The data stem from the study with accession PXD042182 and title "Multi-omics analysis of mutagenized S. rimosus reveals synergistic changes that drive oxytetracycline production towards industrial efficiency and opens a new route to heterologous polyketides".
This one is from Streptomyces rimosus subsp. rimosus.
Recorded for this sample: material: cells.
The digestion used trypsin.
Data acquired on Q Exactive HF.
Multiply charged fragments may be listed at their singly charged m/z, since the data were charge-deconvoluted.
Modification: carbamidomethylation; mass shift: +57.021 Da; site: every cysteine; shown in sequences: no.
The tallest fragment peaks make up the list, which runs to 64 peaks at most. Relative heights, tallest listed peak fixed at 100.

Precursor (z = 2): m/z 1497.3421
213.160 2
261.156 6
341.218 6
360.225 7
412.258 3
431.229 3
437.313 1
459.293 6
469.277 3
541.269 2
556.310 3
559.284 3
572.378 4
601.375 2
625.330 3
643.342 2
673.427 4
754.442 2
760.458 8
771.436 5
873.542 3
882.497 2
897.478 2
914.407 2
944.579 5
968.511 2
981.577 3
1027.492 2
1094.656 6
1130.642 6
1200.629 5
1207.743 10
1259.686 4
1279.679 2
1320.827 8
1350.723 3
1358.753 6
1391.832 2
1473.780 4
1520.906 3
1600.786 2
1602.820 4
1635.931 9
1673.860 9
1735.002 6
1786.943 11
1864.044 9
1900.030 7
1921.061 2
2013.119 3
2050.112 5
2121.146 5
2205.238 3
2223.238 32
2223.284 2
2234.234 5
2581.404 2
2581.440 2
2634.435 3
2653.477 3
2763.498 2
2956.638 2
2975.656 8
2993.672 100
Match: VIQAGSSKPLLIIAEDVEGEALSTLVVNK
Confidence: 99%
Modified residues: none
Molecular formula: C133H229N33O44
Monoisotopic mass: 2992.6696 Da
Error: +0.0 ppm
Bond coverage: 25 of 28
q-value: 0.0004
Taxon: Streptomyces rimosus
Residues the ladder does not order: V1-I2, P9-L10, N28-K29
What each peak is:
| m/z | ion |
|---|---|
| 213.160 | b2 |
| 261.156 | y2 |
| 341.218 | b3 |
| 360.225 | y3 |
| 412.258 | b4 |
| 437.313 | int PLLI |
| 459.293 | y4 |
| 469.277 | b5 |
| 556.310 | b6 |
| 572.378 | y5 |
| 625.330 | b7-18 |
| 643.342 | b7 |
| 673.427 | y6 |
| 760.458 | y7 |
| 771.436 | b8 |
| 873.542 | y8 |
| 944.579 | y9 |
| 981.577 | b10 |
| 1094.656 | b11 |
| 1130.642 | y11 |
| 1207.743 | b12 |
| 1259.686 | y12 |
| 1320.827 | b13 |
| 1358.753 | y13 |
| 1473.780 | y14 |
| 1520.906 | b15 |
| 1602.820 | y15 |
| 1635.931 | b16 |
| 1673.860 | y16 |
| 1735.002 | b17 |
| 1786.943 | y17 |
| 1864.044 | b18 |
| 1900.030 | y18 |
| 1921.061 | b19 |
| 2013.119 | y19 |
| 2050.112 | b20 |
| 2121.146 | b21 |
| 2205.238 | y21-18 |
| 2223.238 | y21 |
| 2234.234 | b22 |
| 2653.477 | y26 |
| 2763.498 | y27-18 |
| 2993.672 | precursor |